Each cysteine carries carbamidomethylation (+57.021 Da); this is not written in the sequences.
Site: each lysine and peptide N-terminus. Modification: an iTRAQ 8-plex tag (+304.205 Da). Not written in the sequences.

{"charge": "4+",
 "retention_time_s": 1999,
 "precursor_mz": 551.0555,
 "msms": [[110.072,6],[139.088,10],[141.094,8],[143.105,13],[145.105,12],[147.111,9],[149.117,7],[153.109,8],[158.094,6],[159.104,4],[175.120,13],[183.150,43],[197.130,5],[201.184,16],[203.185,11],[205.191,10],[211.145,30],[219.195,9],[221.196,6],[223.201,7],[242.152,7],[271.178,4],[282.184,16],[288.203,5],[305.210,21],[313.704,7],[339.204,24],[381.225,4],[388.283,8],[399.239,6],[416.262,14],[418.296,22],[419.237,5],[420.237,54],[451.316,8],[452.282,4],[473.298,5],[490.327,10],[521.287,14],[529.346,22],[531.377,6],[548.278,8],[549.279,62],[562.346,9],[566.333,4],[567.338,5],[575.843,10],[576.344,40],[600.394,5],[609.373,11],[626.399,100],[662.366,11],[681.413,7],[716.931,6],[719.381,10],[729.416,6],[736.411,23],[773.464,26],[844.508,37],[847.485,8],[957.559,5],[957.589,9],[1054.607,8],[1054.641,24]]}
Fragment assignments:
451.32,y1 +K
729.42,y3 +YD
418.30,b1 +L
531.38,b2 +L
600.39,b3-H2O
110.07,immonium H
Candidate peptides:
1) LLSAEFLEQHYDK - toss-up, 45%
2) DTPALHVSPFAAGMTLLR - long shot, 5%
The fragments do not clearly separate these candidates.
Precursor neutral mass: 2200.193 Da

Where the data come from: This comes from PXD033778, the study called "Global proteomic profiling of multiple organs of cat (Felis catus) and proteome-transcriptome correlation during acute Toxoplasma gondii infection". The sample was prepared from Felis catus. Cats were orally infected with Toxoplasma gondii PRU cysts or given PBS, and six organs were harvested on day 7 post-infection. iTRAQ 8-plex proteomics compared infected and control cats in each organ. Conditions of this sample: time: 7 days post-infection. Proteolysis was carried out with trypsin. Data were collected on TripleTOF 5600.